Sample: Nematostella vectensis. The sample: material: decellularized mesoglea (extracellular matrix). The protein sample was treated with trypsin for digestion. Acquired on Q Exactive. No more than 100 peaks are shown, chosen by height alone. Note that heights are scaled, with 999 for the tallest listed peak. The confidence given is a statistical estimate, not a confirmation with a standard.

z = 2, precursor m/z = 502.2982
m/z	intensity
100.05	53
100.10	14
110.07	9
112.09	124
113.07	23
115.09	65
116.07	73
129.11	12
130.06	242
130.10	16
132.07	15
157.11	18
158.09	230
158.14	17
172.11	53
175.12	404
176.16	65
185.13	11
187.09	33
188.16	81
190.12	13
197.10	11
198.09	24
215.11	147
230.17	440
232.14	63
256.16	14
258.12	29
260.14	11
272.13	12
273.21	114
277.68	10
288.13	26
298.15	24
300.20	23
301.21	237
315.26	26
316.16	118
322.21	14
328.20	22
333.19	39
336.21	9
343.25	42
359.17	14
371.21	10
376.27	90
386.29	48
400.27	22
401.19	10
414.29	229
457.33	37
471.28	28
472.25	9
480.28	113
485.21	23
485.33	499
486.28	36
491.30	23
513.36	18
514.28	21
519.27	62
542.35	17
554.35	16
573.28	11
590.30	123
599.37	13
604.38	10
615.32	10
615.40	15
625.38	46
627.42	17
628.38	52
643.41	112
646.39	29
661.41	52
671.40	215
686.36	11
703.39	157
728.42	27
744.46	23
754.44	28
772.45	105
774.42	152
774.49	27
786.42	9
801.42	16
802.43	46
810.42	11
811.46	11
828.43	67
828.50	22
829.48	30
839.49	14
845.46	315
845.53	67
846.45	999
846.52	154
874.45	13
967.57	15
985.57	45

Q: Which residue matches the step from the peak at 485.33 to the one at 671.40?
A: Observed 186.07, residue mass 186.08, matched to tryptophan (W).

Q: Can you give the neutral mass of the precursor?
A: (m/z − 1.00728) × 2 = 1002.582 Da.

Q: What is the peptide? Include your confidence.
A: [TMT6plex]-ALAWTGR
Confidence: 99%

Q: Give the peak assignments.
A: 485.33 [b3] | 230.17 [tag ion] | 175.12 [y1] | 301.21 [b1] | 158.09 [y1-NH3] | 414.29 [b2] | 671.40 [b4] | 703.39 [y6] | 215.11 [y2-NH3] | 112.09 [imm R-NH3] | 590.30 [y5] | 316.16 [y3-NH3] | 273.21 [a1] | 643.41 [a4] | 772.45 [b5] | 232.14 [y2] | 519.27 [y4] | 386.29 [a2] | 333.19 [y3] | 457.33 [a3] | 829.48 [b6] | 258.12 [int(AW)] | 754.44 [b5-H2O] | 288.13 [int(WT)] | 744.46 [a5] | 157.11 [y1-H2O] | 359.17 [int(AWT)] | 129.11 [imm R] | 686.36 [y6-NH3] | 811.46 [b6-H2O] | 260.14 [y4++] | 573.28 [y5-NH3] | 185.13 [int(LA)] | 371.21 [int(LAW)] | 472.25 [int(LAWT)]

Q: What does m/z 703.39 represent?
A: At m/z 703.39 the ion is y6, which denotes the last 6 residues (LAWTGR), charge 1+.

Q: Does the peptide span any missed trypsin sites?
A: Count: 0.